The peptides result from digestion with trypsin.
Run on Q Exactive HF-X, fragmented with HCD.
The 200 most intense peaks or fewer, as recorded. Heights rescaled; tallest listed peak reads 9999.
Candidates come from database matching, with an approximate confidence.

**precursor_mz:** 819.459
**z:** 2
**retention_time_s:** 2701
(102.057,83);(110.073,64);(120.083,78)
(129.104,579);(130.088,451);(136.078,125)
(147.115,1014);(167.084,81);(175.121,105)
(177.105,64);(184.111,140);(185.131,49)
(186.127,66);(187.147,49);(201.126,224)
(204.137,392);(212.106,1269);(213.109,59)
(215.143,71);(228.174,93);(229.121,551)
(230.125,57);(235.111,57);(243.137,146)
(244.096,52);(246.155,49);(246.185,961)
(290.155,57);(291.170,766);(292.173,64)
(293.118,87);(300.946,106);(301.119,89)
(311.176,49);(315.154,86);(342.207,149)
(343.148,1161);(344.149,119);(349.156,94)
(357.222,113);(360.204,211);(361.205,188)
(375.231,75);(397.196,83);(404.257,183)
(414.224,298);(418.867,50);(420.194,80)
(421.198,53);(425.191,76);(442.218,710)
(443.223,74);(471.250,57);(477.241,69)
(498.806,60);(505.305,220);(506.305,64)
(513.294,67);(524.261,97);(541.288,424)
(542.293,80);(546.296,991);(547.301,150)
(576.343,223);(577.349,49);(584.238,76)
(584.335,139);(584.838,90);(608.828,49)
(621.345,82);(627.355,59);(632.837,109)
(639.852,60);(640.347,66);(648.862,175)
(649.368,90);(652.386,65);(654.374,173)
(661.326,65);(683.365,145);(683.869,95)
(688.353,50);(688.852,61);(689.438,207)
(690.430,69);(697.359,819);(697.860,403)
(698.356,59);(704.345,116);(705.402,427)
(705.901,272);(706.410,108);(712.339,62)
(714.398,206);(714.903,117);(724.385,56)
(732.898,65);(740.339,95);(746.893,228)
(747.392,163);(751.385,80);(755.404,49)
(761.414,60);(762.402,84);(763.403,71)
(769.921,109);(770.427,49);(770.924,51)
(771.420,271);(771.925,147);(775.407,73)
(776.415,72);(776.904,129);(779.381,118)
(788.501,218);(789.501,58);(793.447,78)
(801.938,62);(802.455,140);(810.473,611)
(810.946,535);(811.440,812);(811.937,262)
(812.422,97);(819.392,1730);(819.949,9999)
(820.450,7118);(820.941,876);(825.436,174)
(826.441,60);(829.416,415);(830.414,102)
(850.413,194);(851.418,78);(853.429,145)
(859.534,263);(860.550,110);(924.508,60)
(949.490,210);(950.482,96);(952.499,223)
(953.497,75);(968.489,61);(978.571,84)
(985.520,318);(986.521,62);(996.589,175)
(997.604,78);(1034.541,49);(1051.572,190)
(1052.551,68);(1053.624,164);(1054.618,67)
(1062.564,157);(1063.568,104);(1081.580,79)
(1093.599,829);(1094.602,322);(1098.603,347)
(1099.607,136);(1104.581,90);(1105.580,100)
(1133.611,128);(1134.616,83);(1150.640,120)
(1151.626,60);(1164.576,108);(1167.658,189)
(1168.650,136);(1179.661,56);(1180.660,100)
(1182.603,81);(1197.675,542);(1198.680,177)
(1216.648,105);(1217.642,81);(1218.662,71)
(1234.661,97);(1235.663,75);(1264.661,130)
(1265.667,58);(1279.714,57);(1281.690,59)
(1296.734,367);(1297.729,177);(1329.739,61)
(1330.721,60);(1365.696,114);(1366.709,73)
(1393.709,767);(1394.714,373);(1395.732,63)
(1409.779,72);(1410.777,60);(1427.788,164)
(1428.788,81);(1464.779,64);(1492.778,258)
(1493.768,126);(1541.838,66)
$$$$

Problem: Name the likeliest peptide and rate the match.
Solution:
  VELENGHAVLATISGK: almost certain, 99%

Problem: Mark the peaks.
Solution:
ion	m/z
y1 +K	147.12
y2 +G	204.14
y3 +S	291.17
y4 +I	404.26
y5 +T	505.31
y6 +A	576.34
y8 +VL	788.50
y9 +A	859.53
y10 +H	996.59
y10²⁺	498.81
y11 +G	1053.62
y12 +N	1167.66
y12²⁺	584.34
y13²⁺ +E	648.86
y14²⁺ +L	705.40
y15²⁺ +E	769.92
b2 +VE	229.12
b3 +L	342.21
b4 +E	471.25
b7 +NGH	779.38
b8 +A	850.41
b9 +V	949.49
b10 +L	1062.56
b11 +A	1133.61
b12 +T	1234.66
y1-H2O	129.10
y1-NH3	130.09
y2-H2O	186.13
y12-NH3	1150.64
y13-H2O²⁺	639.85
y13-NH3²⁺	640.35
y15-NH3²⁺	761.41
b12-H2O	1216.65
b12-H2O²⁺	608.83
b13-H2O	1329.74
b13-NH3	1330.72
a2	201.13
a7	751.39
precursor-NH3²⁺	810.95
internal ENG	301.12
imm E	102.06
imm H	110.07
b2 iso1	230.13
y3 iso1	292.17
y5 iso1	506.31
y6 iso1	577.35
y12²⁺ iso1	584.84
y13²⁺ iso1	649.37
y14²⁺ iso1	705.90
y15²⁺ iso1	770.43
y15²⁺ iso2	770.92
y8 iso1	789.50
b8 iso1	851.42
b10 iso1	1063.57
b11 iso1	1134.62
b12-H2O iso1	1217.64
b12 iso1	1235.66

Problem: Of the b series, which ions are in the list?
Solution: b2, b3, b4, b7, b8, b9, b10, b11 and b12.

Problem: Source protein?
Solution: Translation initiation factor IF-1 (infA, A0A1D2KUH5, Brochothrix thermosphacta), residues 24 to 39.